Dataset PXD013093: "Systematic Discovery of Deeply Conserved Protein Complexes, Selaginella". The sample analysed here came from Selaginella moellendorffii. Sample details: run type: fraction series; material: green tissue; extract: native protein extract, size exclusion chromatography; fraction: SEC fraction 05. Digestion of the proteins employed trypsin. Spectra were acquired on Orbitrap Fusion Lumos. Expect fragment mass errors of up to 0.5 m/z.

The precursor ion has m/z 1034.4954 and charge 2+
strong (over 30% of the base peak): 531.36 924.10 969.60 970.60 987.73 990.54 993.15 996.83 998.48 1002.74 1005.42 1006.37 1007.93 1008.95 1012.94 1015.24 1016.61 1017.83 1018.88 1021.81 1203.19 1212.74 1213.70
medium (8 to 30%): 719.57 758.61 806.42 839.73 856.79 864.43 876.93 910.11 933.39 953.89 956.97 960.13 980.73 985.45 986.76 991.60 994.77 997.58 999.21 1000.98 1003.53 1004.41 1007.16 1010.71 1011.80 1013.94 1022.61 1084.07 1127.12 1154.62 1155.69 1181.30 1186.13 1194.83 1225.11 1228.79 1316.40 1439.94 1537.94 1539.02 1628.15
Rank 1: VQNVTSNIGSVYSGMGPDSR
ID confidence: very high, 99%
Modified residues: none
Mass error: +3.4 ppm
Intensity explained: 24%
Bonds covered: 8 of 19
Taxon: Selaginella moellendorffii
Order taken from the database: Q2-V4, T5-S6, N7-I8, G9-V11, G14-M15, G16-R20
Fragment matches:
- y(5), 531.36
- y(7), 719.57
- y(8), 806.42
- b(8)-17, 839.73
- b(8), 856.79
- y(9), 969.60
- y(9) M+1, 970.60
- y(19)^2+, 985.45
- y(12), 1212.74
- y(12) M+1, 1213.70
- y(14), 1439.94
- b(15), 1537.94
- y(16), 1628.15